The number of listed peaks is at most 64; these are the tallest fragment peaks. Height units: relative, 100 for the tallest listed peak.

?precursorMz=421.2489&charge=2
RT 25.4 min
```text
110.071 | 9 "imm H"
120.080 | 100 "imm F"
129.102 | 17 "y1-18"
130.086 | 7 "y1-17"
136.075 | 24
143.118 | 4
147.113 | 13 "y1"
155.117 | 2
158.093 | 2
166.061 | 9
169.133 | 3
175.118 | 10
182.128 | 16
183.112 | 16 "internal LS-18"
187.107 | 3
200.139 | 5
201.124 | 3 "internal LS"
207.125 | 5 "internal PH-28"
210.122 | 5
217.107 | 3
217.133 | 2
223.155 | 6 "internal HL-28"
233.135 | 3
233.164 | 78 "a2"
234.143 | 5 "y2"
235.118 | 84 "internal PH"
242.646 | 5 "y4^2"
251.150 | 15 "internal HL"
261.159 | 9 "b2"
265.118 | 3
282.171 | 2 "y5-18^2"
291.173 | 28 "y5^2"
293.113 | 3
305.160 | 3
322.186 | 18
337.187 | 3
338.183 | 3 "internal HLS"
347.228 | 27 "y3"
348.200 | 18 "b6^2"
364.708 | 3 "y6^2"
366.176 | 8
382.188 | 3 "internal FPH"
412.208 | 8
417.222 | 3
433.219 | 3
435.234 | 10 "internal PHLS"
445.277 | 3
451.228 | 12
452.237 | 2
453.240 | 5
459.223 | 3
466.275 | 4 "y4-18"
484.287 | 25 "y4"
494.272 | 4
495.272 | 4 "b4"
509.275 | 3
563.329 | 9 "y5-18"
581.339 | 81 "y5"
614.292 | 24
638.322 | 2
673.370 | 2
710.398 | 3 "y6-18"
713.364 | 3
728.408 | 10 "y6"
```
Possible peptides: {"IFPHLSK": "99%"}
Molecular formula: C41H64N10O9
Intensity explained: 75%
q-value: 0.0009
Measured neutral mass: 840.483 Da

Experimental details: Proteins were digested with trypsin. Data were collected with HCD fragmentation on Orbitrap Exploris 480.